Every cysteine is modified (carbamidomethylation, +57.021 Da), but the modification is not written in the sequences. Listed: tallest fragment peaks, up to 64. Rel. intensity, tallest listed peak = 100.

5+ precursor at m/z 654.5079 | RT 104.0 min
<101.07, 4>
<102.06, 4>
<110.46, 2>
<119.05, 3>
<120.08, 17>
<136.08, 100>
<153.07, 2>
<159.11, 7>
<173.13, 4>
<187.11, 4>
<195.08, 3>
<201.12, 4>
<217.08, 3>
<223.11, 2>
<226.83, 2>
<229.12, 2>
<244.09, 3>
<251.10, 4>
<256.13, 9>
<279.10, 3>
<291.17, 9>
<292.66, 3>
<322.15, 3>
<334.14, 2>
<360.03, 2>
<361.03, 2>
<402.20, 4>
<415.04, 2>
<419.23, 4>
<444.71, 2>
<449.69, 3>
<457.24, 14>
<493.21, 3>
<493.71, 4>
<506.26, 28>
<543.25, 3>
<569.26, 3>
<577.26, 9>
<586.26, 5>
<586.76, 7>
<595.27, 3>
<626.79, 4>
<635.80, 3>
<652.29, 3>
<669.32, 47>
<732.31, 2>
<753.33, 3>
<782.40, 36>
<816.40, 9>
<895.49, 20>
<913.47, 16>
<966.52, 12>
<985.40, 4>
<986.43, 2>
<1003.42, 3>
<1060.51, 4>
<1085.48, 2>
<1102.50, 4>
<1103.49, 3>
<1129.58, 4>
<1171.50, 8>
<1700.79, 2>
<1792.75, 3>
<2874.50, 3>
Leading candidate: SPHWGSTYSVSVVETDYDQYALLYSQGSK picked at isotope +1, 0.90
Mods: none
Intensity explained: 72%
Bonds covered: 14 of 28
Taxon: Homo sapiens
Order not shown by the fragments: S1-H3, W4-S6, Y8-S9, V12-Q19, G27-K29
Peak labels: immonium Q (101.07) | immonium E (102.06) | immonium Y (136.08) | internal SV-CO (159.11) | internal SV (187.11) | internal VE-CO (201.12) | internal TD (217.08) | internal YS-CO (223.11) | internal VE (229.12) | internal DQ (244.09) | internal YS (251.10) | internal DY (279.10) | y3 (291.17) | b3 (322.15) | y4-NH3 (402.20) | y4 (419.23) | b8-H2O^2+ (449.69) | b9-H2O^2+ (493.21) | b9-H2O^2+ 13C (493.71) | y5 (506.26) | b11-H2O^2+ (586.26) | b11-H2O^2+ 13C (586.76) | b11^2+ (595.27) | b12-H2O^2+ (635.80) | b6 (652.29) | y6 (669.32) | b7 (753.33) | y7 (782.40) | y8 (895.49) | y9 (966.52) | b9-H2O (985.40) | b9 (1003.42) | b10 (1102.50) | y10 (1129.58) | b11-H2O (1171.50)

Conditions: The specimen is from Homo sapiens. The sample: material: cerebrospinal fluid; method: label-free nanoLC-MS/MS, Q Exactive DDA Top12. Fragmentation method: HCD.